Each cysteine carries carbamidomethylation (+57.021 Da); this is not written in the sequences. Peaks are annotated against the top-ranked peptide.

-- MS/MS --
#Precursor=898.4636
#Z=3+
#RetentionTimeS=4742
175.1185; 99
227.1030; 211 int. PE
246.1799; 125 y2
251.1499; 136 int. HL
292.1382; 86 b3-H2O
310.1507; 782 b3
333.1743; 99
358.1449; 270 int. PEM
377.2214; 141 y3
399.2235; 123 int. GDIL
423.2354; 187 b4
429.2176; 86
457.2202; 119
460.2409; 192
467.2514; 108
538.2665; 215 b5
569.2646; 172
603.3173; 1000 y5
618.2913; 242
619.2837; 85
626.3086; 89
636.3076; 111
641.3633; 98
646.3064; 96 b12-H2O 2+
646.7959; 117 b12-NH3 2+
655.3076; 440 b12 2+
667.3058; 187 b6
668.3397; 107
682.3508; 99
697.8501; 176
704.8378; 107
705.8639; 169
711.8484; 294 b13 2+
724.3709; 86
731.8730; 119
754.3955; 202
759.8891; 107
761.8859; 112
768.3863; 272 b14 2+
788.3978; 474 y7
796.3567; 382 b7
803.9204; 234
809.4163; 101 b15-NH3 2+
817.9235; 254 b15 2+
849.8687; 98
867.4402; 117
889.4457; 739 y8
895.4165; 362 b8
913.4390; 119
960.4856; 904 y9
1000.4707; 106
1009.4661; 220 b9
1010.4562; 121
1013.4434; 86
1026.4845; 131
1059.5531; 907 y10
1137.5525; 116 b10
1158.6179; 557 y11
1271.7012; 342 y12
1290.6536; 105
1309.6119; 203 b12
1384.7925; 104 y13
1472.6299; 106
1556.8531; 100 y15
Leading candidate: TAHLDEEVNKGDILVVATGQPEMVK (very strong, 99%)
PTMs: none; Elemental formula: C116H193N31O40S; Calculated mass: 2692.3742 Da; From protein: C-1-tetrahydrofolate synthase, cytoplasmic (MTHFD1, P11586); Precursor neutral mass: 2692.369 Da

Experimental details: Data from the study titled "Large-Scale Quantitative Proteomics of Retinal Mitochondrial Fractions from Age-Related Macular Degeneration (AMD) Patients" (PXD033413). This one is from Homo sapiens. Digested with trypsin. Analysis was carried out on Orbitrap Fusion Lumos.